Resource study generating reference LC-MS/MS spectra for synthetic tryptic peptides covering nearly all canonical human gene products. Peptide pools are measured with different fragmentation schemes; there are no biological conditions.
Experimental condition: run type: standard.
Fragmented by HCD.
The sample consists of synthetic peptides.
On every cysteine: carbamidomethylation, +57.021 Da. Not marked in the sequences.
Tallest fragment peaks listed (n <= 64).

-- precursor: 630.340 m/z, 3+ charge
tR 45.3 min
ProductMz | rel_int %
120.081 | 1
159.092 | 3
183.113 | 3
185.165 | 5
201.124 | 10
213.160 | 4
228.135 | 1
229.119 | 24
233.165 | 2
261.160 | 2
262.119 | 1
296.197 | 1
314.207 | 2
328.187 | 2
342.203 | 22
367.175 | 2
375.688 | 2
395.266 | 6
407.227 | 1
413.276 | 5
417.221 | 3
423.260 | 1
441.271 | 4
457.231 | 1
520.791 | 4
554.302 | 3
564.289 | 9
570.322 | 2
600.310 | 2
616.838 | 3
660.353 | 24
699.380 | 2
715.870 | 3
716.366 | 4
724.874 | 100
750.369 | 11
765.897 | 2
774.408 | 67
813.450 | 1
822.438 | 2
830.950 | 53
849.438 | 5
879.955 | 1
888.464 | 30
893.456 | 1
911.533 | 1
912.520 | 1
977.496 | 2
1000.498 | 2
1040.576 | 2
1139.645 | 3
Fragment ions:
ion	m/z
y3	417.221
y4	564.289
y5	750.369
y5^2	375.688
y6	849.438
y7	977.496
y9^2	616.838
y10^2	660.353
y11^2	724.874
y12^2	774.408
y13^2	830.950
y13^3	554.302
y14^2	888.464
b2	229.119
b3	342.203
b4	441.271
b7	813.450
b7^2	407.227
b8	912.520
b9	1040.576
b9^2	520.791
b10	1139.645
y5-17^2	367.175
y11-18^2	715.870
y11-17^2	716.366
y12-17^2	765.897
y13-17^2	822.438
y14-17^2	879.955
b4-18	423.260
a2	201.124
a3	314.207
a4	413.276
internal LV-28	185.165
internal LV	213.160
internal VQ	228.135
internal DLV	328.187
internal DLVE	457.231
immonium F	120.081
immonium W	159.092
Candidate: LDLVESRVQVWFQNR (99%)
Chemical formula: C85H133N25O24
Theoretical neutral mass: 1887.9955 Da
Bond coverage: 12 of 14
Precursor neutral mass: 1887.998 Da
Order not shown by the fragments: Q13-R15